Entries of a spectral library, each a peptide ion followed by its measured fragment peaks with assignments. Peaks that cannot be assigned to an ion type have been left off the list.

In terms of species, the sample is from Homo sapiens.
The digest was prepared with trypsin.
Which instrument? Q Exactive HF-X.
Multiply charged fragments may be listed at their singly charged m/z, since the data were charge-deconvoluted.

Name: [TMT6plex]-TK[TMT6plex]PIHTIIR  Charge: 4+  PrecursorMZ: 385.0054
110.072: 0.894 (Imm-H)
112.087: 0.027 (Imm-R-NH3)
158.093: 0.058 (y1-NH3)
175.119: 0.291 (y1)
187.145: 0.129 (int TI-CO)
215.140: 0.051 (int TI)
230.171: 0.376 (cleaved tag)
239.114: 0.025 (int HT)
271.177: 0.145 (y2-NH3)
288.204: 0.160 (y2)
303.220: 0.038 (a1)
331.219: 0.043 (b1)
401.288: 0.156 (y3)
484.326: 0.030 (y4-H2O)
502.336: 0.371 (y4)
621.385: 0.200 (y5-H2O)
639.395: 0.095 (y5)
660.483: 0.310 (a2)
688.478: 0.948 (b2)
757.535: 0.064 (a3)
785.529: 0.109 (b3)
831.522: 0.028 (y7-H2O)
870.620: 1.000 (a4)
898.615: 0.528 (b4)
1035.675: 0.046 (b5)
1118.712: 0.023 (b6-H2O)
1537.006: 0.025 (precursor)
Estimated confidence: confident, 99%